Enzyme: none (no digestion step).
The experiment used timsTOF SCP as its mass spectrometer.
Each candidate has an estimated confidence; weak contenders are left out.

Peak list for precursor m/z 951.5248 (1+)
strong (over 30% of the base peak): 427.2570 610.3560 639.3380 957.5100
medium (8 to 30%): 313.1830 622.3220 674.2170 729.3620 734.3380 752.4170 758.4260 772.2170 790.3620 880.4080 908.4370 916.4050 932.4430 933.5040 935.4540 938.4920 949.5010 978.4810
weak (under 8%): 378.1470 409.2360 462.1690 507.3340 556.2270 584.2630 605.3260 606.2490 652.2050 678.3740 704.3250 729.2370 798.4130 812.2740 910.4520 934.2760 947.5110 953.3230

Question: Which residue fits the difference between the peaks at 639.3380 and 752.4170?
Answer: The separation is 113.0790, consistent with leucine or isoleucine (L/I) at residue mass 113.0841.

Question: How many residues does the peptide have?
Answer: 9 residues.

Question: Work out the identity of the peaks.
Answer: y4 427.2570, y6 639.3380, y7 752.4170, b6 622.3220, parent-H2O 933.5040

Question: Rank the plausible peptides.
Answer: AQLPDPPTI 99%